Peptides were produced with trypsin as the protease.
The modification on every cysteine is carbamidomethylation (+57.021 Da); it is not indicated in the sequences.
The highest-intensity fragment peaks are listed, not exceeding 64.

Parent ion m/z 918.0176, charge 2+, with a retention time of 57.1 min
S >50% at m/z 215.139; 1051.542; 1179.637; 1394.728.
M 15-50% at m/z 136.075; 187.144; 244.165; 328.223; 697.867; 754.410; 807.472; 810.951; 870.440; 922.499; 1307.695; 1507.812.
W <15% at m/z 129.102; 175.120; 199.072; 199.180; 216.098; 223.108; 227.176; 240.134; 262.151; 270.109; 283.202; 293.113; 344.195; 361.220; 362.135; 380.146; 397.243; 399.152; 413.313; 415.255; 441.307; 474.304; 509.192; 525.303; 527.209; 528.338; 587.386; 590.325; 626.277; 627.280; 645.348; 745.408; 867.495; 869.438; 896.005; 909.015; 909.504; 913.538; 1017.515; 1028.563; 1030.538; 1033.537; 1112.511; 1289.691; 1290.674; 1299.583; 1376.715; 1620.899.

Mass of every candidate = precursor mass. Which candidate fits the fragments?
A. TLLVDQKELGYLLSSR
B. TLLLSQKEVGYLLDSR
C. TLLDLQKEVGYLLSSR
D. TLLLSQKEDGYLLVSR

(D)
Matched b and y fragment ions: 9 for A, 19 for B, 9 for C and 24 for D.

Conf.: 0.99
Assigned peaks:
mz,ion
175.120,y1 +R
262.151,y2 +S
361.220,y3 +V
474.304,y4 +L
587.386,y5 +L
807.472,y7 +GY
922.499,y8 +D
1051.542,y9 +E
1179.637,y10 +K
590.325,y10++
1307.695,y11 +Q
1394.728,y12 +S
697.867,y12++
1507.812,y13 +L
754.410,y13++
1620.899,y14 +L
810.951,y14++
867.495,y15++ +L
215.139,b2 +TL
328.223,b3 +L
441.307,b4 +L
528.338,b5 +S
913.538,b8 +QKE
1028.563,b9 +D
344.195,y3-NH3
1033.537,y9-H2O
1289.691,y11-H2O
1290.674,y11-NH3
645.348,y11-H2O++
1376.715,y12-H2O
745.408,y13-H2O++
187.144,a2
413.313,a4
909.015,p-H2O++
909.504,p-NH3++
199.180,LL-CO internal
216.098,SQ internal
227.176,LL internal
136.075,immonium Y